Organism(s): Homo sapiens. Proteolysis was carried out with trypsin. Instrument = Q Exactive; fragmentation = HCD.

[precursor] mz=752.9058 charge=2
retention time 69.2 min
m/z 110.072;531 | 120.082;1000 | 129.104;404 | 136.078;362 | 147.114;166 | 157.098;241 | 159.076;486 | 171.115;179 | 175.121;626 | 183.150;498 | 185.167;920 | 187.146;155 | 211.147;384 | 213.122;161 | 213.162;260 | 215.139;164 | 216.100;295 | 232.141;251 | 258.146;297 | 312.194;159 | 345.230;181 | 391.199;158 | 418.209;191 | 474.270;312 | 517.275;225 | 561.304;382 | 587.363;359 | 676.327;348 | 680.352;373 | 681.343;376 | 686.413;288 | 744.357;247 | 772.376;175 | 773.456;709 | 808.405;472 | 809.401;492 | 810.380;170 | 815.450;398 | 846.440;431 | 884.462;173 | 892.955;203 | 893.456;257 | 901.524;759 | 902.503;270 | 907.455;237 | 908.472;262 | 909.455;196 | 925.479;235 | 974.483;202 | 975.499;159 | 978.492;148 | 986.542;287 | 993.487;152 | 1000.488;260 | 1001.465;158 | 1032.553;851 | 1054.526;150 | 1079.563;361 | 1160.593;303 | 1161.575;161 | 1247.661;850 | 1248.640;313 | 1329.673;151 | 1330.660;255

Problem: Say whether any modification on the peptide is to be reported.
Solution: No, none.

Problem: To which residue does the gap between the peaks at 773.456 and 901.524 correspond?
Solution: A difference of 128.068 is observed; it matches glutamine (Q), residue mass 128.059.

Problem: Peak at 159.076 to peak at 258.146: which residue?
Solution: Taking the difference yields 99.070, in agreement with valine (V), residue mass 99.068.

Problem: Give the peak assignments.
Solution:
- 175.121: y1
- 232.141: y2
- 345.230: y3
- 474.270: y4
- 587.363: y5
- 686.413: y6
- 773.456: y7
- 901.524: y8
- 1032.553: y9
- 1160.593: y10
- 1247.661: y11
- 159.076: b2
- 258.146: b3
- 1330.660: b13
- 1329.673: y12-NH3

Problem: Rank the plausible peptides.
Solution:
1) SAVSQMQSVIELGR [very high]

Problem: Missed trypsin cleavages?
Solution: No missed sites.

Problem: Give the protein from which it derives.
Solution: Isoleucine--tRNA ligase, cytoplasmic (IARS1, P41252), residues 820 to 833.

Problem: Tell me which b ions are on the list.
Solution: b2, b3 and b13.